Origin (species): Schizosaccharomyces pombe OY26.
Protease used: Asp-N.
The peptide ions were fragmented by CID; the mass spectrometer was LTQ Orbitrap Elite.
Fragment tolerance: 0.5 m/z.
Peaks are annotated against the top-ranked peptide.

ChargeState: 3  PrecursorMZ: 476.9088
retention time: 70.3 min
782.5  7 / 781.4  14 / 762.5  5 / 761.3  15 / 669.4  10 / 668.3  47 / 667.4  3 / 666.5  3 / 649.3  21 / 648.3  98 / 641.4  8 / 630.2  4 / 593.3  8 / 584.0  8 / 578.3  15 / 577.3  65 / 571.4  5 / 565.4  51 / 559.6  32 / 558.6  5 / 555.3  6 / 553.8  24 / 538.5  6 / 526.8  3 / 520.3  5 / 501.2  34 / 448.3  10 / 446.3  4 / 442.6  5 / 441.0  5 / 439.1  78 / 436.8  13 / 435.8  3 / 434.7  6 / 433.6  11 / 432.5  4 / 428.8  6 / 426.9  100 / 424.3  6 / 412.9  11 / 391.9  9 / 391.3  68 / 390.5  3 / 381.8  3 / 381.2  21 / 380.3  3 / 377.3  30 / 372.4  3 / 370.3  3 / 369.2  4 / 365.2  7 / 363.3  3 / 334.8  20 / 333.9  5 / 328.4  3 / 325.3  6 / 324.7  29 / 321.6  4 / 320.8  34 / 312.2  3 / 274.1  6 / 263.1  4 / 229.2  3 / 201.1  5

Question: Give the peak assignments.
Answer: y2 263.1 | y4 520.3 | y5 577.3 | y6 648.3 | y6 2+ 324.7 | y7 761.3 | y7 2+ 381.2 | b3 369.2 | b4 555.3 | b5 668.3 | b5 2+ 334.8 | b6 781.4 | b6 2+ 391.3 | b7 2+ 426.9 | b11 2+ 641.4 | y5 13C 578.3 | y6 13C 649.3 | b5 13C 669.4 | y7 13C 762.5 | b6 13C 782.5

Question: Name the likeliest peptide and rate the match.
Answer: DPRWLIAGKEDE (prob. 99%)